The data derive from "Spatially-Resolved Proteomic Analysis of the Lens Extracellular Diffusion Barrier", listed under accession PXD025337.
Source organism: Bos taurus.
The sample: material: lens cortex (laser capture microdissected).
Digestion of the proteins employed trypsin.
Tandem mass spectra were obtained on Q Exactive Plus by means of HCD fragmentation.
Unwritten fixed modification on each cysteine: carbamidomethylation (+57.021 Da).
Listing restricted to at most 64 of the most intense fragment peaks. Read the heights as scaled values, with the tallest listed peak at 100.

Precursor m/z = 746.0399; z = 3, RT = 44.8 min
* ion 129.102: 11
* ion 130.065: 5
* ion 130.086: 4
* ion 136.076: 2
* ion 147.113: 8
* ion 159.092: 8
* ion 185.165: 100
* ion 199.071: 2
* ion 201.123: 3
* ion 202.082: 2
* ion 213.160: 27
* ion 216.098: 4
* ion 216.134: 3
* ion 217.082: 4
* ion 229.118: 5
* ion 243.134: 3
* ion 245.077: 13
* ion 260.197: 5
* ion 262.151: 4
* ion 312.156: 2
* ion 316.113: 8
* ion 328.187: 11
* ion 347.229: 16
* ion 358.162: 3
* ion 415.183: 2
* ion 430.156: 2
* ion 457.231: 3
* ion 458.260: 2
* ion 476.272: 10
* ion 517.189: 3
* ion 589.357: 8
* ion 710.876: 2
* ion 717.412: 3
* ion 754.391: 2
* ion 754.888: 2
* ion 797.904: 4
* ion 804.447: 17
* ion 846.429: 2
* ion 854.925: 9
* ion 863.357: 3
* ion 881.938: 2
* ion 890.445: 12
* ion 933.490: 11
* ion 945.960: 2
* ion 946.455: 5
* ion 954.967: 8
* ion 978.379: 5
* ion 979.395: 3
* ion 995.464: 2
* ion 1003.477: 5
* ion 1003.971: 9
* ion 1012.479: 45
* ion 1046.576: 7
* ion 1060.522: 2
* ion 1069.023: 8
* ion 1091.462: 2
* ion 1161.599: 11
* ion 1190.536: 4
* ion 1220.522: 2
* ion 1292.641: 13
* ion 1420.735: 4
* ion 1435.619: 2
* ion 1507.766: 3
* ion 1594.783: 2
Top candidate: VIDEANSSKMDLESQIESLK [near certain, 99%]
Error: +1.7 ppm | Explained intensity: 90% | Cleavages seen: 19 of 19 | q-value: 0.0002 | Protein: Phakinin (BFSP2, Q28177) | Species: Bos taurus | Order not fixed by the main ion series: none
Assignments:
129.10: y1-H2O+
130.09: y1-NH3+
147.11: y1+
185.17: a2+
199.07: ES-H2O internal
201.12: SL internal
202.08: NS internal
213.16: b2+
216.10: SQ internal
216.13: SK internal
217.08: ES internal
229.12: ID internal
243.13: LE internal
245.08: DE internal
260.20: y2+
316.11: DEA internal
328.19: b3+
347.23: y3+
358.16: IDE internal
430.16: DEAN internal
457.23: b4+
458.26: y4-H2O+
476.27: y4+
589.36: y5+
710.88: y12++
717.41: y6+
754.39: y13++
754.89: y13++ iso1
797.90: y14++
804.45: y7+
854.93: y15++
881.94: y16-NH3++
890.45: y16++
933.49: y8+
945.96: y17-H2O++
946.46: y17-NH3++
954.97: y17++
1003.48: y18-H2O++
1003.97: y18-NH3++
1012.48: y18++
1046.58: y9+
1069.02: y19++
1161.60: y10+
1190.54: b11+
1292.64: y11+
1420.74: y12+
1507.77: y13+